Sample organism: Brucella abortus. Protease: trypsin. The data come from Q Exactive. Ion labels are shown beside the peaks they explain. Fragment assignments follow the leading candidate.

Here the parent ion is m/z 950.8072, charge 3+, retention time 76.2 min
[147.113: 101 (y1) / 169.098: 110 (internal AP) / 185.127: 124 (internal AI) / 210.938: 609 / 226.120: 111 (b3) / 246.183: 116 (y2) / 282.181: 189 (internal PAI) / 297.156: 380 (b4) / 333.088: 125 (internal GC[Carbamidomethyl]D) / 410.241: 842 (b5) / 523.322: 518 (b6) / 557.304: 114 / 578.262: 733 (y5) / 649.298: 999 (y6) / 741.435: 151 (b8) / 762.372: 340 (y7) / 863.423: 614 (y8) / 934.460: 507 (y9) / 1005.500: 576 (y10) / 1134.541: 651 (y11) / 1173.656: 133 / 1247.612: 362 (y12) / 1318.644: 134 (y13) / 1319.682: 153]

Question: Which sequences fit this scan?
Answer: GAPAIIFADDQFSAQAIEAATLAGC[Carbamidomethyl]DVK
Chance of being right: 0.99
Close rivals: none in contention

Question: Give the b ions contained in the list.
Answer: b3, b4, b5, b6 and b8.

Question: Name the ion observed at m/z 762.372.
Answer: The identity of the m/z 762.372 peak is y7: the last 7 residues (LAGCDVK), charge 1+.

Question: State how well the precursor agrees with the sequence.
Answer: Theoretical m/z = 950.8041, thus error = +3.2 ppm.

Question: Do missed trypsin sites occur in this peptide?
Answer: Zero missed sites.